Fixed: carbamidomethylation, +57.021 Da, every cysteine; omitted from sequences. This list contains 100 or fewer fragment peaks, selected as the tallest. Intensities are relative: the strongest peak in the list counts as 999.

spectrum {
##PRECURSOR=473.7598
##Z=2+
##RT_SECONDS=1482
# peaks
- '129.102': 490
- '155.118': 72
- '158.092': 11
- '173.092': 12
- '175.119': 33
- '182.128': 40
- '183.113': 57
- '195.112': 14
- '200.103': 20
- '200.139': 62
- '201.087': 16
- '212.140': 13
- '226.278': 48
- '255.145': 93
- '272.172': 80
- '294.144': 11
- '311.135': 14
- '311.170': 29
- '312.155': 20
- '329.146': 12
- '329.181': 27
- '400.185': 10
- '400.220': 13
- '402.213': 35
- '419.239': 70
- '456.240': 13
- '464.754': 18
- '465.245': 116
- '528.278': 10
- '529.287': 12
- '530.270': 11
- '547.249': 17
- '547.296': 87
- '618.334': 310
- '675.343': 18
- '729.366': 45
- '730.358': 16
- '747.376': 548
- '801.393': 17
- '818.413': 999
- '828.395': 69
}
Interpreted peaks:
mz,ion
175.119,y(1)
272.172,y(2)
419.239,y(3)
547.296,y(4)
618.334,y(5)
747.376,y(6)
818.413,y(7)
200.139,b(2)
329.181,b(3)
400.220,b(4)
528.278,b(5)
675.343,b(6)
158.092,y(1)-NH3
255.145,y(2)-NH3
402.213,y(3)-NH3
529.287,y(4)-H2O
530.270,y(4)-NH3
729.366,y(6)-H2O
730.358,y(6)-NH3
801.393,y(7)-NH3
182.128,b(2)-H2O
183.113,b(2)-NH3
311.170,b(3)-H2O
312.155,b(3)-NH3
464.754,p-H2O(2+)
465.245,p-NH3(2+)
173.092,int(AE-CO)
200.103,int(AQ)
201.087,int(AE)
311.135,int(EAQ-H2O)
329.146,int(EAQ)
Top candidate: KAEAQFPR, 99%
Share of listed intensity explained: 79%
Bond coverage: 7 of 7
Species: Chlamydomonas reinhardtii
Order not fixed by the main ion series: none

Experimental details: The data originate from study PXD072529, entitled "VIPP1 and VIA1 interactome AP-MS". Organisms in this study: Synechocystis sp. PCC 6803 and Chlamydomonas reinhardtii. Sample details: extract: co-immunoprecipitation eluate, in-gel trypsin digest. Peptides were produced with trypsin as the protease. Peptide fragmentation: HCD.